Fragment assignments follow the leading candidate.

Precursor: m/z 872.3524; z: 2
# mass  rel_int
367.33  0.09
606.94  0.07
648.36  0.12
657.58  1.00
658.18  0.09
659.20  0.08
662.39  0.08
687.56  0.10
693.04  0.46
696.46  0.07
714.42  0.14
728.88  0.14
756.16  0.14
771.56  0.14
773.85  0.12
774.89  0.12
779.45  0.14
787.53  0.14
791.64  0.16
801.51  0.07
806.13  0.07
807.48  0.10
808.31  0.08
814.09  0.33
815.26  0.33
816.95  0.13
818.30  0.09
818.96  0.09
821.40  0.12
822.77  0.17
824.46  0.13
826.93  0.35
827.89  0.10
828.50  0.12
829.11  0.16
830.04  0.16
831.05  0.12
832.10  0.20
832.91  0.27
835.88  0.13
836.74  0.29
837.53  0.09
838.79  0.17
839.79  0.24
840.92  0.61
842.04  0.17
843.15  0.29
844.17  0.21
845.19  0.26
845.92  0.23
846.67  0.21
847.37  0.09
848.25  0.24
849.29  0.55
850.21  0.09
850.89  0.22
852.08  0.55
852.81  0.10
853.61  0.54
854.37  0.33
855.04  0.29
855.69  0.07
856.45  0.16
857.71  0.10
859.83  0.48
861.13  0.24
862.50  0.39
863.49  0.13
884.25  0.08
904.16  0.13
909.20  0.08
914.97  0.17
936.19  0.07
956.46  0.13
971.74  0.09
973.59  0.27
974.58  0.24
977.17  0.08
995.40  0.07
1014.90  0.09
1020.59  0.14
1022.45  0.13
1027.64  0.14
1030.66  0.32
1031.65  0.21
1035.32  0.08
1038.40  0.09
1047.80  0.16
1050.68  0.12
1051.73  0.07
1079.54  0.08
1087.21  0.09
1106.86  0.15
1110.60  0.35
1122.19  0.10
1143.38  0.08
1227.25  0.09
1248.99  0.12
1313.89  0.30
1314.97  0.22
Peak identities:
  657.58 y14 2+
  693.04 y15 2+
  815.26 y17 2+
  1030.66 y11
  1313.89 y14
  973.59 y10
  1314.97 y14 13C
  1031.65 y11 13C
  771.56 b8
  714.42 b7
  1022.45 b11-H2O
  1079.54 b12-H2O
  696.46 b7-H2O
  806.13 y17-H2O 2+
  801.51 y8-H2O
Ranking: {"DDEAPDAGPGDGGEEQGK": 0.90}
Mods: none
Molecular formula: C68H102N20O34
Precursor error: +2.0 ppm
Intensity explained: 21%
Backbone bonds with an ion: 5 of 17
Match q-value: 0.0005
From protein: Uncharacterized protein (SELMODRAFT_440075, D8R9X9)
Residues: 342-359
Measured neutral mass: 1742.690 Da

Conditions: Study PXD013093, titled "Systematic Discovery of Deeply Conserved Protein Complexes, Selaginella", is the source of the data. The sample was obtained from Selaginella moellendorffii. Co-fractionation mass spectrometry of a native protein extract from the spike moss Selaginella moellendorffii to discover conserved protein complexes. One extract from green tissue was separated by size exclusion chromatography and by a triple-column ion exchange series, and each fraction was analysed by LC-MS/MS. Sample conditions: run type: fraction series; material: green tissue; extract: native protein extract, size exclusion chromatography; fraction: SEC fraction 04. Enzyme: trypsin. Instrument of acquisition: Orbitrap Fusion Lumos. Fragment tolerance: 0.5 m/z.